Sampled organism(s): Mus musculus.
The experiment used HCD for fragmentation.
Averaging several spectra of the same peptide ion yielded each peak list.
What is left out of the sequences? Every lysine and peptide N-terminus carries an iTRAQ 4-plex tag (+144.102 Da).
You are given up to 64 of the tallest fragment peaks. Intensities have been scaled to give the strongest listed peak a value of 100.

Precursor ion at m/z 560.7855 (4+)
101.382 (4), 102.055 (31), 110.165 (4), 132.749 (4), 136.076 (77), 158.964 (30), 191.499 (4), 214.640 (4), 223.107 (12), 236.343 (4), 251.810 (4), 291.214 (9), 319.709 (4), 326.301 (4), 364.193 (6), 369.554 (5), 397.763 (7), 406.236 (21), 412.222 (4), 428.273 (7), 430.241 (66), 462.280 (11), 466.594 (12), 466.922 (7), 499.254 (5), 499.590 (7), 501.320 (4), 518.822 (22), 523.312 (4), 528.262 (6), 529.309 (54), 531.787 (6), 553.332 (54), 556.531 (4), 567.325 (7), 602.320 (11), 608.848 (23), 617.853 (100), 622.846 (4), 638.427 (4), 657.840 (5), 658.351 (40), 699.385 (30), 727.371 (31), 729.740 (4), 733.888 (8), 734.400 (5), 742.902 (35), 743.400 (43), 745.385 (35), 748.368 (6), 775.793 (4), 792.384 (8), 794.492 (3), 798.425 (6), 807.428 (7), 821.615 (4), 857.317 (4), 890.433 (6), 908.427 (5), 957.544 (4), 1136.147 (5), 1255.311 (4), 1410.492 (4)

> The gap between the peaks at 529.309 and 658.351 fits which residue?
The residue mass of glutamate (E) is 129.043, which matches the gap of 129.042.

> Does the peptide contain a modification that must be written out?
Yes, this peptide carries phosphorylation on S9.

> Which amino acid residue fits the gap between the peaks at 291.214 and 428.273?
They sit 137.059 apart, and that matches histidine (H) (residue mass 137.059).

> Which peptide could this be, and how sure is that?
GLDVESYES(ph)LERPLHK
Probability correct: 99%

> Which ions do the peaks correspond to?
* 102.055 = imm. E
* 136.076 = imm. Y
* 214.640 = y2++
* 291.214 = y1
* 319.709 = y4++
* 397.763 = y5++
* 428.273 = y2
* 430.241 = b3
* 462.280 = y6++
* 499.254 = y10+++
* 499.590 = y10+++ 13C
* 501.320 = a4
* 518.822 = y7++
* 528.262 = y11+++
* 529.309 = b4
* 553.332 = y8-H3PO4++
* 556.531 = precursor-NH3++++
* 602.320 = y8++
* 617.853 = y9-H3PO4++
* 657.840 = y9-H2O++
* 658.351 = b5
* 699.385 = y10-H3PO4++
* 727.371 = b6-H2O
* 742.902 = y11-H3PO4++
* 743.400 = y11-H3PO4++ 13C
* 745.385 = b6
* 748.368 = y10++
* 807.428 = y12-H3PO4++
* 890.433 = b7-H2O

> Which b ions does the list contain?
b3, b4, b5 and b6.

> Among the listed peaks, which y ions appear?
y1, y2, y4, y5, y6, y7, y8, y10 and y11.

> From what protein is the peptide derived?
Inactive tyrosine-protein kinase PEAK1 (Peak1, Q69Z38), residues 1198 to 1213.